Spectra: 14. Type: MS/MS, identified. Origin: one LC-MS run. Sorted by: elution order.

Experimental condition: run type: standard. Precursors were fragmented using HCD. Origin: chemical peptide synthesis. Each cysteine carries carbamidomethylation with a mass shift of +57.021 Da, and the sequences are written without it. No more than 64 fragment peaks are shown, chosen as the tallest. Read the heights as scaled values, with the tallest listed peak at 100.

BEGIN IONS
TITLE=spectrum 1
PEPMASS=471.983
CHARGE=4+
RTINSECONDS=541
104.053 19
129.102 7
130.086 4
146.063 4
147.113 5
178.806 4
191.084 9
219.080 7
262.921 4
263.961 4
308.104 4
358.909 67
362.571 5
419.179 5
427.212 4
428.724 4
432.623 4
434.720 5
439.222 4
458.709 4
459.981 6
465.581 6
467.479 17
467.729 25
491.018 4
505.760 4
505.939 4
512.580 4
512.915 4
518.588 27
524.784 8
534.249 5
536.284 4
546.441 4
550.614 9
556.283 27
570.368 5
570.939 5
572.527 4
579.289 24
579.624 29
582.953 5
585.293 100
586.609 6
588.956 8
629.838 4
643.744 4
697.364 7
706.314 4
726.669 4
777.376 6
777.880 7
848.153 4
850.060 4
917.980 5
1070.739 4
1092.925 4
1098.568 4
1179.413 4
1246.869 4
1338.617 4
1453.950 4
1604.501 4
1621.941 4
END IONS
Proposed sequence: MSLCHAHHASKVNQHK (0.90)
Fragment assignments: 104.053: immonium M; 129.102: y1-H2O; 130.086: y1-NH3; 147.113: y1; 191.084: a2; 219.080: b2; 419.179: b7++; 439.222: y15++++; 467.479: prec-H2O++++; 467.729: prec-NH3++++; 518.588: y13+++; 524.784: y9++; 556.283: y14+++; 585.293: y15+++; 697.364: y12++; 777.376: y13++; 777.880: y13++ isotope

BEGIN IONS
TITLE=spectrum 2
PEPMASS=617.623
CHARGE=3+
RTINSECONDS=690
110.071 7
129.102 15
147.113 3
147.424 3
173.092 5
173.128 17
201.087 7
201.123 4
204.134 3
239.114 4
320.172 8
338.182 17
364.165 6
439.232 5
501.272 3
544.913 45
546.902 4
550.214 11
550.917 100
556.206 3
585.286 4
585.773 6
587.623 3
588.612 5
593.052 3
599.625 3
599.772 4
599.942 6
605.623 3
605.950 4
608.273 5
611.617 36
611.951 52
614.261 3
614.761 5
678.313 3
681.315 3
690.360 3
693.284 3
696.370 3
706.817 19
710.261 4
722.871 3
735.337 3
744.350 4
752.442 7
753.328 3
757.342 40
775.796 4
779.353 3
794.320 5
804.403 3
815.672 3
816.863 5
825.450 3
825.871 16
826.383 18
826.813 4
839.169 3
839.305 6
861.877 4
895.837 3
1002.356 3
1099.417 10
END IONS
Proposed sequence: SIHTGKKPYECGECGK (0.99)
Fragment assignments: 110.071: immonium H; 129.102: y1-H2O; 147.113: y1; 173.128: a2; 201.123: b2; 204.134: y2; 239.114: int. HT; 320.172: b3-H2O; 338.182: b3; 364.165: y3; 439.232: b4; 550.214: y9++; 550.917: y14+++; 588.612: y15+++; 611.617: prec-H2O+++; 611.951: prec-NH3+++; 614.261: y10++; 614.761: y10++ isotope; 678.313: y11++; 706.817: y12++; 710.261: y6; 744.350: b13++; 752.442: b7; 757.342: y13++; 816.863: y14-H2O++; 825.871: y14++; 839.305: y7; 1002.356: y8; 1099.417: y9

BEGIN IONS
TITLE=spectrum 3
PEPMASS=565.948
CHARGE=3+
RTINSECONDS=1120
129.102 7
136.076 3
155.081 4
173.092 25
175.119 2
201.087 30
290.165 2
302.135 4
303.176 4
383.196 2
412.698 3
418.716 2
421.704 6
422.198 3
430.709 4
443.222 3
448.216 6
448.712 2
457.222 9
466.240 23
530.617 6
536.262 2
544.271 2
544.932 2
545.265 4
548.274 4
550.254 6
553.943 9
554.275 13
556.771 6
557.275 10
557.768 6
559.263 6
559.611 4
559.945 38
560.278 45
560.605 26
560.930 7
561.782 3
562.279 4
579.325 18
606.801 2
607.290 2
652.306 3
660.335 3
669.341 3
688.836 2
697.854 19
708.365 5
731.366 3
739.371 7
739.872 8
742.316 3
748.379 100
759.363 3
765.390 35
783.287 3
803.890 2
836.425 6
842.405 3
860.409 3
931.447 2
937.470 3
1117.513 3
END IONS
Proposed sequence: AETGSKGQTAGELYQR (0.99)
Fragment assignments: 136.076: immonium Y; 173.092: a2; 175.119: y1; 201.087: b2; 290.165: y4++; 302.135: b3; 303.176: y2; 383.196: y6++; 418.716: y7++; 421.704: b9-H2O++; 422.198: b9-NH3++; 430.709: b9++; 457.222: b10-H2O++; 466.240: y3; 550.254: b12-H2O++; 559.263: b12++; 559.945: prec-H2O+++; 560.278: prec-NH3+++; 561.782: y10++; 562.279: y10++ isotope; 579.325: y4; 606.801: b13-H2O++; 607.290: b13-NH3++; 660.335: y12-H2O++; 669.341: y12++; 697.854: y13++; 708.365: y5; 731.366: a8; 739.371: y14-H2O++; 739.872: y14-NH3++; 748.379: y14++; 759.363: b8; 765.390: y6; 803.890: y15-H2O++; 836.425: y7; 842.405: b9-H2O; 860.409: b9; 931.447: b10; 937.470: y8; 1117.513: b12

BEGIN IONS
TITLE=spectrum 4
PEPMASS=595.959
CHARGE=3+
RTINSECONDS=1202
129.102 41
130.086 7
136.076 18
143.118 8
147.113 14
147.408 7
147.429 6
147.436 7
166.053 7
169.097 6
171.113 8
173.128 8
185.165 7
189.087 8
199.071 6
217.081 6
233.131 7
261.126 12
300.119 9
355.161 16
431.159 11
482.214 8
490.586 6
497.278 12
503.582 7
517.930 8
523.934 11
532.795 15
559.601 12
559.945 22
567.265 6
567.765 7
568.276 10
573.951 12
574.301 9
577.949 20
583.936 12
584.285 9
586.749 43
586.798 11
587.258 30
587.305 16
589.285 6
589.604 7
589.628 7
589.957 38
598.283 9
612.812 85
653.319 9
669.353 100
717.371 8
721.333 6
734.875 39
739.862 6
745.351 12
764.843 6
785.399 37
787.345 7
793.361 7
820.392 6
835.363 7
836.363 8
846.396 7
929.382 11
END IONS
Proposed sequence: ESTMICAGPKHIQGEK (0.90)
Fragment assignments: 129.102: y1-H2O; 130.086: y1-NH3; 147.113: y1; 189.087: a2; 199.071: b2-H2O; 217.081: b2; 300.119: b3-H2O; 431.159: b4-H2O; 497.278: y9++; 523.934: y14+++; 532.795: y10++; 589.957: prec-H2O+++; 612.812: y11++; 669.353: y12++; 734.875: y13++; 785.399: y14++; 929.382: b9-H2O

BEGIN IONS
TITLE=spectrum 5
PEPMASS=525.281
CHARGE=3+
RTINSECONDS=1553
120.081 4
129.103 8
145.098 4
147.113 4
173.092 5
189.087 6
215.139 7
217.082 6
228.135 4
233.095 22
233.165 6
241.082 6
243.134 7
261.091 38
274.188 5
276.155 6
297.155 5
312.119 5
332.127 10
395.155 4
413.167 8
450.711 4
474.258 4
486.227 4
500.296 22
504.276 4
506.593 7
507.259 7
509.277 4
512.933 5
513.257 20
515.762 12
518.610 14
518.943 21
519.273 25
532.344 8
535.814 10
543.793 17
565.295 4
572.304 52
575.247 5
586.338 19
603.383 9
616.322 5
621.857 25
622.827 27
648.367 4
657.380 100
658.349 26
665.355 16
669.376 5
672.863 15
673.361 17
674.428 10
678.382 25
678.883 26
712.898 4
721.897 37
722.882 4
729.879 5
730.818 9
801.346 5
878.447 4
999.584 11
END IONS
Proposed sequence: MEAATAPEVAAGSKLK (0.99)
Fragment assignments: 129.103: y1-H2O; 145.098: int. AT-CO; 147.113: y1; 173.092: int. AT; 233.095: a2; 261.091: b2; 332.127: b3; 500.296: y10++; 519.273: prec-H2O+++; 532.344: y5; 535.814: y11++; 575.247: b6; 586.338: y12++; 603.383: y6; 621.857: y13++; 648.367: y14-H2O++; 657.380: y14++; 712.898: y15-H2O++; 721.897: y15++; 801.346: b8; 999.584: y10

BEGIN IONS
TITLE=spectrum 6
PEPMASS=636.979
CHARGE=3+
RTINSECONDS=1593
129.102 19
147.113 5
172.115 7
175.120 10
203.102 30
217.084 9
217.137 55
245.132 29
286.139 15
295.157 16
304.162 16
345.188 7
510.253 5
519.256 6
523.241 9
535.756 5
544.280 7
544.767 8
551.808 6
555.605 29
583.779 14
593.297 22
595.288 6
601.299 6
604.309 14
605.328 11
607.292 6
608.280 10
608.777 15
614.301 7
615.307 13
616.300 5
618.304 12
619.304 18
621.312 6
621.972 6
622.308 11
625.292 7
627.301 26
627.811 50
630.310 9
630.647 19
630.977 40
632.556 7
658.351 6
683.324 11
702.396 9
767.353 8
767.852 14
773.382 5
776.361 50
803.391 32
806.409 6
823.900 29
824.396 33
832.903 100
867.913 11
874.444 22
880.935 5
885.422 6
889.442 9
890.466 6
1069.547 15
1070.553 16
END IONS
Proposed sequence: MILGEYTGRPSDREER (0.90)
Fragment assignments: 175.120: y1; 217.137: a2; 245.132: b2; 295.157: y4++; 304.162: y2; 544.280: b5; 555.605: y14+++; 593.297: y15+++; 630.977: prec-H2O+++; 683.324: y11++; 767.353: y13-H2O++; 767.852: y13-NH3++; 776.361: y13++; 803.391: b14++; 823.900: y14-H2O++; 824.396: y14-NH3++; 832.903: y14++; 867.913: b15++; 880.935: y15-NH3++; 889.442: y15++

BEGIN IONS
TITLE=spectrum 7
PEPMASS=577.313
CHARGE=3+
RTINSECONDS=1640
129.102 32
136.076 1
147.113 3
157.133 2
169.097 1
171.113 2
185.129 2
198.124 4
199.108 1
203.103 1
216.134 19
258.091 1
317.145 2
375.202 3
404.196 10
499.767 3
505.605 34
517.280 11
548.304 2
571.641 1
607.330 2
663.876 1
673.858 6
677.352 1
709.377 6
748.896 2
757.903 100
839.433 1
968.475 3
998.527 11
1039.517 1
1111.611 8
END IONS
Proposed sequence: SKPAGSTSRILDIPCK (0.90)
Fragment assignments: 129.102: y1-H2O; 147.113: y1; 169.097: int. PA; 198.124: b2-H2O; 199.108: b2-NH3; 216.134: b2; 258.091: int. PC; 317.145: int. AGST; 404.196: y3; 505.605: y14+++; 517.280: y4; 548.304: y15+++; 571.641: prec-NH3+++; 607.330: b12++; 663.876: b13++; 673.858: y12++; 709.377: y13++; 748.896: y14-H2O++; 757.903: y14++

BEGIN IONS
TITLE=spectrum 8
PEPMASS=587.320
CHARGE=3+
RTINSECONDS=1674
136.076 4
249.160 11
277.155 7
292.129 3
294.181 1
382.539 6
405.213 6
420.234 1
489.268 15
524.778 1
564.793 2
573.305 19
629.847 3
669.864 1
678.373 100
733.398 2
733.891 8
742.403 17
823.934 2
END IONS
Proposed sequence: LYQPLPGSAQSSSRLR (0.90)
Fragment assignments: 136.076: immonium Y; 249.160: a2; 277.155: b2; 292.129: int. YQ; 405.213: b3; 524.778: y10++; 564.793: y11-NH3++; 573.305: y11++; 629.847: y12++; 669.864: y13-NH3++; 678.373: y13++; 733.398: y14-H2O++; 733.891: y14-NH3++; 742.403: y14++; 823.934: y15++

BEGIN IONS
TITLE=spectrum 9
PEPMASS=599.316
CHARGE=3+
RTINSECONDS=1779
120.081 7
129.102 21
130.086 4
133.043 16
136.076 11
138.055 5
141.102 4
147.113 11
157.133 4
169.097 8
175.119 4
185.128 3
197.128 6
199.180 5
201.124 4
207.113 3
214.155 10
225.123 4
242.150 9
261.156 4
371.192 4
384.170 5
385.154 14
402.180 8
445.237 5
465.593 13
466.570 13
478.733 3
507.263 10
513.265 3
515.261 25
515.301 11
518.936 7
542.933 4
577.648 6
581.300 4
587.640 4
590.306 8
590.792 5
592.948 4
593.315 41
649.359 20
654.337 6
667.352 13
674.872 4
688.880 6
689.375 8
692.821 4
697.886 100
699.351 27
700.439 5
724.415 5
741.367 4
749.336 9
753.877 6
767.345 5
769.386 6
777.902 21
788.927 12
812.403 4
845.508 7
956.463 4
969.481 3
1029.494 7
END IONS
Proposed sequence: QLCPPGNPSTLEKINK (0.90)
Fragment assignments: 129.102: y1-H2O; 130.086: y1-NH3; 133.043: immonium C(cam); 147.113: y1; 214.155: a2; 225.123: b2-NH3; 242.150: b2; 261.156: y2; 384.170: b3-H2O; 385.154: b3-NH3; 402.180: b3; 465.593: y13+++; 515.301: y9++; 518.936: y14+++; 593.315: prec-H2O+++; 649.359: y12++; 688.880: y13-H2O++; 689.375: y13-NH3++; 697.886: y13++; 749.336: b7-H2O; 767.345: b7; 769.386: y14-NH3++; 777.902: y14++; 845.508: y7

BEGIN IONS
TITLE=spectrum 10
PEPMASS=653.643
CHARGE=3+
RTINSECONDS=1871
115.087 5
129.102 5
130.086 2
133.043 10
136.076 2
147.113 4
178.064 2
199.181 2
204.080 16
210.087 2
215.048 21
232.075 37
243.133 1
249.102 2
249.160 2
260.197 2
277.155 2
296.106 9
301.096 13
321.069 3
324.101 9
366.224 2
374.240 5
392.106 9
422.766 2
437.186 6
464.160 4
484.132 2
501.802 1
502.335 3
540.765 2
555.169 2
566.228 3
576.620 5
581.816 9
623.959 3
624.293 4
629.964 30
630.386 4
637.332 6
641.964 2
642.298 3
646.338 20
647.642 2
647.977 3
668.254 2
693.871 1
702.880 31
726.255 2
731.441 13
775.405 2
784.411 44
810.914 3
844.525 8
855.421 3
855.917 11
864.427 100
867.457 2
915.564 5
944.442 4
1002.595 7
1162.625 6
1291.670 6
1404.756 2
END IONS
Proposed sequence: ACCYLECSALTQKNLK (0.99)
Fragment assignments: 129.102: y1-H2O; 130.086: y1-NH3; 133.043: immonium C(cam); 136.076: immonium Y; 147.113: y1; 204.080: a2; 232.075: b2; 243.133: int. LE; 249.160: int. YL-CO; 260.197: y2; 277.155: int. YL; 296.106: int. CY-CO; 321.069: int. CC; 324.101: int. CY; 366.224: y6++; 374.240: y3; 392.106: b3; 422.766: y7++; 437.186: int. CYL; 484.132: int. CCY; 501.802: y9++; 502.335: y4; 555.169: b4; 566.228: int. CYLE; 576.620: y14+++; 581.816: y10++; 629.964: y15+++; 637.332: y11-H2O++; 646.338: y11++; 647.642: prec-H2O+++; 647.977: prec-H2O+++ isotope; 668.254: b5; 693.871: y12-H2O++; 702.880: y12++; 731.441: y6; 775.405: y13-H2O++; 784.411: y13++; 844.525: y7; 855.421: y14-H2O++; 855.917: y14-NH3++; 864.427: y14++; 915.564: y8; 944.442: y15++; 1002.595: y9; 1162.625: y10; 1291.670: y11; 1404.756: y12

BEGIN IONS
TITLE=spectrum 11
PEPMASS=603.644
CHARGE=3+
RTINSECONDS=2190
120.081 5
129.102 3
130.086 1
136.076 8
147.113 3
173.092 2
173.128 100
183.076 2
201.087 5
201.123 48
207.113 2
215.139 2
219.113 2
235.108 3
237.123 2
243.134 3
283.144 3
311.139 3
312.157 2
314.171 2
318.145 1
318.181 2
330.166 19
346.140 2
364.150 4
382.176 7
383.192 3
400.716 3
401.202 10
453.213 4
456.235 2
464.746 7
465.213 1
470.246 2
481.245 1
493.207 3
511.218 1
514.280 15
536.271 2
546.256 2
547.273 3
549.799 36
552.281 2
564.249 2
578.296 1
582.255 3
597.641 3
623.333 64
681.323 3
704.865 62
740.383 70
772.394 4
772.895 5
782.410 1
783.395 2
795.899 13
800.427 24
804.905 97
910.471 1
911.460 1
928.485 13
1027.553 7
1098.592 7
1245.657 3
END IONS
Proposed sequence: SLEAYFAVQPRPSSEK (0.99)
Fragment assignments: 120.081: immonium F; 129.102: y1-H2O; 130.086: y1-NH3; 136.076: immonium Y; 147.113: y1; 173.092: y3-H2O++; 173.128: a2; 183.076: int. EA-H2O; 201.087: int. EA; 201.123: b2; 207.113: int. AY-CO; 215.139: int. LE-CO; 219.113: int. FA; 235.108: int. AY; 243.134: int. LE; 283.144: int. YF-CO; 311.139: int. YF; 312.157: b3-H2O; 314.171: int. LEA; 318.181: int. FAV; 330.166: b3; 346.140: int. EAY-H2O; 364.150: int. EAY; 382.176: int. AYF; 383.192: b4-H2O; 400.716: y7++; 401.202: b4; 453.213: int. AYFA; 456.235: y8-NH3++; 464.746: y8++; 481.245: int. YFAV; 511.218: int. EAYF; 514.280: y9++; 546.256: b5-H2O; 547.273: y5; 549.799: y10++; 597.641: prec-H2O+++; 623.333: y11++; 704.865: y12++; 740.383: y13++; 782.410: y7-H2O; 783.395: y7-NH3; 795.899: y14-H2O++; 800.427: y7; 804.905: y14++; 910.471: y8-H2O; 911.460: y8-NH3; 928.485: y8; 1027.553: y9; 1098.592: y10; 1245.657: y11

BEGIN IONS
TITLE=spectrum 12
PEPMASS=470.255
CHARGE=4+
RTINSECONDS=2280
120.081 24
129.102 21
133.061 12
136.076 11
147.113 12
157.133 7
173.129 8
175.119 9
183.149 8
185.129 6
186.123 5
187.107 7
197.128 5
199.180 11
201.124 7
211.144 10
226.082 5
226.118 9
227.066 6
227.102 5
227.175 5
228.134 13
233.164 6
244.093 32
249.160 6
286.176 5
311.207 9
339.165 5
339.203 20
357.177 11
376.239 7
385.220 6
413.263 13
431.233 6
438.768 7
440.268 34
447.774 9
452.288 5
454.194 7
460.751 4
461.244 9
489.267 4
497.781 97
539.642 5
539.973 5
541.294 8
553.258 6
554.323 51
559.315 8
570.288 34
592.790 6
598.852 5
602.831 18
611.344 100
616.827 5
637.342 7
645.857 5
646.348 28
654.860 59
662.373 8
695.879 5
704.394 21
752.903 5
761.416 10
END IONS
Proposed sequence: DQLNVSNIDQVARHLR (0.99)
Fragment assignments: 175.119: y1; 187.107: int. VS; 226.082: b2-H2O; 227.066: b2-NH3; 228.134: int. LN; 244.093: b2; 339.165: b3-H2O; 357.177: b3; 376.239: y6++; 440.268: y7++; 454.194: b4-NH3; 489.267: y8-NH3++; 497.781: y8++; 553.258: b5-NH3; 554.323: y9++; 570.288: b5; 602.831: y10-NH3++; 611.344: y10++; 645.857: y11-H2O++; 646.348: y11-NH3++; 654.860: y11++; 695.879: y12-NH3++; 704.394: y12++; 752.903: y13-NH3++; 761.416: y13++

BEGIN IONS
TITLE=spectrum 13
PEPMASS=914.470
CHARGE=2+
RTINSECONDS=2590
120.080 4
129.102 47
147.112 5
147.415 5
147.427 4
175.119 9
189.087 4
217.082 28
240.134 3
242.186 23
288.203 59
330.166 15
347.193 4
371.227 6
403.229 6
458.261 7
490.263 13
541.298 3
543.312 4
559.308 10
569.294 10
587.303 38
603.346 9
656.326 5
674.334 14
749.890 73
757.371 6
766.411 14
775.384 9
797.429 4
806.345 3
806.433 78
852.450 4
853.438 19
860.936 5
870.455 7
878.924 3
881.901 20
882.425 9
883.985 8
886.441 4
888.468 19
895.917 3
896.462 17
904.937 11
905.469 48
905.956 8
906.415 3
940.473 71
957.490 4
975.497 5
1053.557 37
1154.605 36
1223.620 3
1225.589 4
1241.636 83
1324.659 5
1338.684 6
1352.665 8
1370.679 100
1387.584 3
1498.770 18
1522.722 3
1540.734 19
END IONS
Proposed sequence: SEIKESTISSYLSDLR (0.99)
Fragment assignments: 175.119: y1; 189.087: a2; 217.082: b2; 242.186: int. IK; 288.203: y2; 330.166: b3; 371.227: int. EIK; 403.229: y3; 458.261: b4; 490.263: y4; 559.308: a5; 569.294: b5-H2O; 587.303: b5; 603.346: y5; 656.326: b6-H2O; 674.334: b6; 749.890: y13++; 757.371: b7-H2O; 766.411: y6; 775.384: b7; 797.429: y14-H2O++; 806.433: y14++; 853.438: y7; 870.455: b8-H2O; 888.468: b8; 905.469: prec-H2O++; 905.956: prec-NH3++; 940.473: y8; 957.490: b9-H2O; 975.497: b9; 1053.557: y9; 1154.605: y10; 1223.620: y11-H2O; 1225.589: b11; 1241.636: y11; 1338.684: b12; 1352.665: y12-H2O; 1370.679: y12; 1498.770: y13; 1522.722: b14-H2O; 1540.734: b14

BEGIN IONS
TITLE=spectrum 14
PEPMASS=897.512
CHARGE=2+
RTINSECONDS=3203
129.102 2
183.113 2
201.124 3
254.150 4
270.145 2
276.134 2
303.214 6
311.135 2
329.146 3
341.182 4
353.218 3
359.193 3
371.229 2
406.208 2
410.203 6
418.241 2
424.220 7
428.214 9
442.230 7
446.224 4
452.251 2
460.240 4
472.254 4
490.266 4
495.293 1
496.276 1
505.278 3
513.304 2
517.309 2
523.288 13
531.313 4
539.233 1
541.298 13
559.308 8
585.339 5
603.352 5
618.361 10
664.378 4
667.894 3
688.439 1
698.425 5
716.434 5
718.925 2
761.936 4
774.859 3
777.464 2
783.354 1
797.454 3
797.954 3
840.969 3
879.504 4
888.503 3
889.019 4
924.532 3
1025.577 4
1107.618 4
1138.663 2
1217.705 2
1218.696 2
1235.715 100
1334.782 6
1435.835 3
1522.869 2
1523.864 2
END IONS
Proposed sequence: LSASTVPLTFLFVDRK (0.99)
Fragment assignments: 129.102: y1-H2O; 183.113: b2-H2O; 201.124: b2; 254.150: b3-H2O; 303.214: y2; 341.182: b4-H2O; 359.193: b4; 418.241: y3; 442.230: b5-H2O; 460.240: b5; 517.309: y4; 531.313: a6; 541.298: b6-H2O; 559.308: b6; 618.361: y10++; 664.378: y5; 667.894: y11++; 761.936: y13++; 777.464: y6; 797.454: y14++; 797.954: y14++ isotope; 840.969: y15++; 888.503: prec-H2O++; 924.532: y7; 1025.577: y8; 1138.663: y9; 1217.705: y10-H2O; 1218.696: y10-NH3; 1235.715: y10; 1334.782: y11; 1435.835: y12; 1522.869: y13; 1523.864: y13 isotope